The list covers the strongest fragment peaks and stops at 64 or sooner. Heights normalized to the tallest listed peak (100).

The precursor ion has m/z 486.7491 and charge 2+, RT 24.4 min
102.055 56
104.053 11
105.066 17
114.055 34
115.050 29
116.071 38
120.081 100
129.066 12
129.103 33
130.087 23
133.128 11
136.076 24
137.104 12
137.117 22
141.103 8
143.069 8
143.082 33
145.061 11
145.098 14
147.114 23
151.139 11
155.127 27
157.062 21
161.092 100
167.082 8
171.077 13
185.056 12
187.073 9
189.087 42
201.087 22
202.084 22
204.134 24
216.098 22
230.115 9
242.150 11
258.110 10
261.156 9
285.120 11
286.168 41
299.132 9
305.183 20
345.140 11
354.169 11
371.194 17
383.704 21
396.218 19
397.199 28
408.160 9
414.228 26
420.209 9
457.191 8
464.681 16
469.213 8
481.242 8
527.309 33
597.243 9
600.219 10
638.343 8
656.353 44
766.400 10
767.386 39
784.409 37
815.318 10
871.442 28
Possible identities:
  TSQEIQMK[+8.0142], 50%
  TSQELQMK[+8.0142], 50%
Peak assignments, assuming the first: a2 161.092 | imm(E) 102.055 | y5 656.353 | b2 189.087 | y2 286.168 | y6-NH3 767.386 | y6 784.409 | y4 527.309 | y3-NH3 397.199 | y7 871.442 | y1 155.127 | y3 414.228 | y1-H2O 137.117 | y6-H2O 2+ 383.704 | y3-H2O 396.218 | QEI internal 371.194 | b2-H2O 171.077 | imm(M) 104.053 | SQE internal 345.140 | y6-H2O 766.400 | b3-H2O 299.132 | y5-H2O 638.343

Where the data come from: Species: Homo sapiens. Digestion was done with trypsin. Instrument and fragmentation method: Q Exactive Plus, HCD.